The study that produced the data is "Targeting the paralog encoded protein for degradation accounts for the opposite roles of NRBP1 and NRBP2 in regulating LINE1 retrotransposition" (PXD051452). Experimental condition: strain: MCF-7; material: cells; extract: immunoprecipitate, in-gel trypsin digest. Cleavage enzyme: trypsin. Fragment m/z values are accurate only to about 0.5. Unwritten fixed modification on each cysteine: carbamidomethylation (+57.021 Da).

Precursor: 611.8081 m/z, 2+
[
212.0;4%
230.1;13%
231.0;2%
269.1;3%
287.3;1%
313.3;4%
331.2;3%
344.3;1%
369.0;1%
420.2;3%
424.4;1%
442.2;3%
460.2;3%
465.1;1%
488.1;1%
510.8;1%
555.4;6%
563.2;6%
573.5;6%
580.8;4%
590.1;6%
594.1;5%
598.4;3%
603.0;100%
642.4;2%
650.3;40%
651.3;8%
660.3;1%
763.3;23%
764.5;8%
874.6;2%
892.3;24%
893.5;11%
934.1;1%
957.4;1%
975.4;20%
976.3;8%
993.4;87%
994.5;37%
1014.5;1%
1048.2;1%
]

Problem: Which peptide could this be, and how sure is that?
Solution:
1. TKTEISE(me)MNR (very likely)

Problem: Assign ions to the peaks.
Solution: 212.0 is b2-H2O | 230.1 is b2 | 331.2 is b3 | 420.2 is y3 | 442.2 is b4-H2O | 460.2 is b4 | 555.4 is b5-H2O | 563.2 is y4 | 603.0 is p-H2O²⁺ | 642.4 is b6-H2O | 650.3 is y5 | 651.3 is y5 iso1 | 660.3 is b6 | 763.3 is y6 | 764.5 is y6 iso1 | 892.3 is y7 | 893.5 is y7 iso1 | 975.4 is y8-H2O | 993.4 is y8 | 994.5 is y8 iso1

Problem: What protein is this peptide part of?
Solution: Keratin, type II cytoskeletal 8 (KRT8, P05787), residues 303 to 312.

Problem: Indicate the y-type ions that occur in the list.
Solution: y3, y4, y5, y6, y7 and y8.